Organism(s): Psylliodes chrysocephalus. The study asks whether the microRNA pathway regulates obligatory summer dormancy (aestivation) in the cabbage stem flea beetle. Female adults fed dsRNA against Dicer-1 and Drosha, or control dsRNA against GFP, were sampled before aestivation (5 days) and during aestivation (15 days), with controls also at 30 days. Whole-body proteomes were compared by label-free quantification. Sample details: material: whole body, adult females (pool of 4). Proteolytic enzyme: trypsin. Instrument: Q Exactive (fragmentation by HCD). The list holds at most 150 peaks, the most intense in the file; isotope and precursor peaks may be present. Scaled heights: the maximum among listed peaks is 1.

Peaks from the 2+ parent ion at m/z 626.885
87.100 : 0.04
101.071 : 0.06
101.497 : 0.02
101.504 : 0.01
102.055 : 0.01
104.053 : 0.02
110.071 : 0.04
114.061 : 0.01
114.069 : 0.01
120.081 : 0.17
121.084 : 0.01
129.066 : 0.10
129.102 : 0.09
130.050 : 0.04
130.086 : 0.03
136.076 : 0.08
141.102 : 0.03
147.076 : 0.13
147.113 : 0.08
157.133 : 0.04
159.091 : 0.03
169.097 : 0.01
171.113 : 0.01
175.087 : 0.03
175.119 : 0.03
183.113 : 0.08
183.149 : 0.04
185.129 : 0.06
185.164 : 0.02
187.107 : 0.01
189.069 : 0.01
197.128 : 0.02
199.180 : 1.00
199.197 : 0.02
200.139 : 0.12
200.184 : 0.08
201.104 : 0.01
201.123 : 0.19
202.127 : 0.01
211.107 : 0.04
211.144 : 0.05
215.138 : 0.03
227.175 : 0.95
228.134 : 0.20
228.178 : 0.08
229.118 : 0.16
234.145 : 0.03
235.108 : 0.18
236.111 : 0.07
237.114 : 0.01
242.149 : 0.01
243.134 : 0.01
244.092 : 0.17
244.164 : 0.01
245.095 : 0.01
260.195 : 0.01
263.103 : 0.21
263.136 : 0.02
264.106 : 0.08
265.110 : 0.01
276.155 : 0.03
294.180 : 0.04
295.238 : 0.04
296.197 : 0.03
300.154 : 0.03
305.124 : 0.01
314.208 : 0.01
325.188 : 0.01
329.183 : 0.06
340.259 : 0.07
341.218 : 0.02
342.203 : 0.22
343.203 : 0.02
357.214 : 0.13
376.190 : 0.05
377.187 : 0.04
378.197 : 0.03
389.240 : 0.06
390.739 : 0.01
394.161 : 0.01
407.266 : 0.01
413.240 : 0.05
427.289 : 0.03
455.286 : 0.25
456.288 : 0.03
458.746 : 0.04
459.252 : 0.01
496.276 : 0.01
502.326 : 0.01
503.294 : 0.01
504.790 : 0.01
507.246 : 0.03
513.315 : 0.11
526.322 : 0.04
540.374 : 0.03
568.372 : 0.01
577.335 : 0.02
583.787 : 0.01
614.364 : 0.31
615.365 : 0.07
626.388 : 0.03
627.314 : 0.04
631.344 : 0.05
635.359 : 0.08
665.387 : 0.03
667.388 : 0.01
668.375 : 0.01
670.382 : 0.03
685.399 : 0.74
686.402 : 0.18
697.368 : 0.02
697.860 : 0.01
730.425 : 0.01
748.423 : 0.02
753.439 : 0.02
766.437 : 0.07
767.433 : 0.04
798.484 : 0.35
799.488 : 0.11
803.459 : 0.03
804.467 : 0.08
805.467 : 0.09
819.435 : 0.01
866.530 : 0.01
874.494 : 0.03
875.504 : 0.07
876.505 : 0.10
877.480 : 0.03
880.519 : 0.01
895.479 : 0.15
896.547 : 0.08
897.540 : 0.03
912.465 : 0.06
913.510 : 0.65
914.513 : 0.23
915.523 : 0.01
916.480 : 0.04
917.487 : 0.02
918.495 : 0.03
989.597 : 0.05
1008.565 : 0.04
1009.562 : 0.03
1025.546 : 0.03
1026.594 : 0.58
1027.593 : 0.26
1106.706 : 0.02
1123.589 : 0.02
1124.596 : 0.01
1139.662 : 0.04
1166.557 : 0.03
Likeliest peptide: LLLDIATRPLQ
Match confidence: 0.99
Modified residues: none; Chemical formula: C57H101N15O16; Calculated monoisotopic mass: 1251.7551 Da; Matched intensity: 63%; Bonds covered: 8 of 10; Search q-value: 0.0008; Protein: Cytochrome b-c1 complex subunit 2, mitochondrial (PSYICH_LOCUS1411, A0A9P0G6Y1); Species: Psylliodes chrysocephalus; Measured neutral mass: 1251.755 Da; Termini: one end was not made by the enzyme; Residues the ladder does not order: P9-L10
Fragment ions: 101.07 = imm. Q | 129.07 = y1-H2O | 130.05 = y1-NH3 | 147.08 = y1 | 157.13 = IA-CO internal | 183.15 = PL-CO internal | 185.13 = IA internal | 199.18 = a2 | 200.18 = a2+i | 201.12 = LD-CO internal | 202.13 = LD-CO internal+i | 211.14 = PL internal | 227.18 = b2 | 228.18 = b2+i | 229.12 = LD internal | 242.15 = y2-H2O | 243.13 = y2-NH3 | 300.15 = DIA internal | 340.26 = b3 | 342.20 = LLD internal | 343.20 = LLD internal+i | 357.21 = y3 | 390.74 = y7-H2O^2 | 413.24 = LDIA internal | 427.29 = a4 | 455.29 = b4 | 456.29 = b4+i | 504.79 = y9-H2O^2 | 513.32 = y4 | 540.37 = a5 | 568.37 = b5 | 614.36 = y5 | 615.37 = y5+i | 667.39 = y6-H2O | 668.38 = y6-NH3 | 685.40 = y6 | 686.40 = y6+i | 798.48 = y7 | 799.49 = y7+i | 913.51 = y8 | 914.51 = y8+i | 915.52 = y8+2i | 1026.59 = y9 | 1027.59 = y9+i